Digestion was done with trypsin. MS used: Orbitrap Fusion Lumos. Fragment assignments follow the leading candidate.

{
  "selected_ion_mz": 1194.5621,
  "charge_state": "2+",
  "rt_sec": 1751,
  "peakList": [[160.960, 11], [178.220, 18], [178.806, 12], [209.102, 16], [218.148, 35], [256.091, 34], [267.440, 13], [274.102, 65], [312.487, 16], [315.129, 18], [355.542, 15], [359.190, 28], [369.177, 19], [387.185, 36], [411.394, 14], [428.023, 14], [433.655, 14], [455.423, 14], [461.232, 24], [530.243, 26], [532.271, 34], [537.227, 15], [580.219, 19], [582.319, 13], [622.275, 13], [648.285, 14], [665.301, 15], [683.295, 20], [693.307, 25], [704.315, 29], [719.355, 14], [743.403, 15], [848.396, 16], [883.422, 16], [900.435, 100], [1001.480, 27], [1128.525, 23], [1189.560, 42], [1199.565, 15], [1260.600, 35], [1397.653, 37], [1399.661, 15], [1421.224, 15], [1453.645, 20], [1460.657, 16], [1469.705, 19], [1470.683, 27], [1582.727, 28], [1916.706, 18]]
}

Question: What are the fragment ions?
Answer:
ion	m/z
y2 +AK	218.148
y4 +NE	461.232
y5 +A	532.271
y7 +GD	704.315
y9 +PV	900.435
y10 +T	1001.480
y12 +TS	1189.560
y13 +A	1260.600
y14 +H	1397.653
y16 +NA	1582.727
b3 +ASD	274.102
b4 +I	387.185
b5 +E[+14.0157]	530.243
b6 +Y	693.307
b10	1128.525
b11 +A	1199.565
b3-H2O	256.091
b4-H2O	369.177
b14-H2O	1470.683
a4	359.190
int. AH	209.102
int. ANE	315.129

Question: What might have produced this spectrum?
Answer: ASDIE[+14.0157]YINAHATSTPVGDANEAK (prob. 90%)

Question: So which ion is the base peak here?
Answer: The identity of the m/z 900.435 peak is y9: the last 9 residues (PVGDANEAK), charge 1+.

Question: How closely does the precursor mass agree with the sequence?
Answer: The theoretical value, m/z 1194.5693, yields a relative error of -6.0 ppm.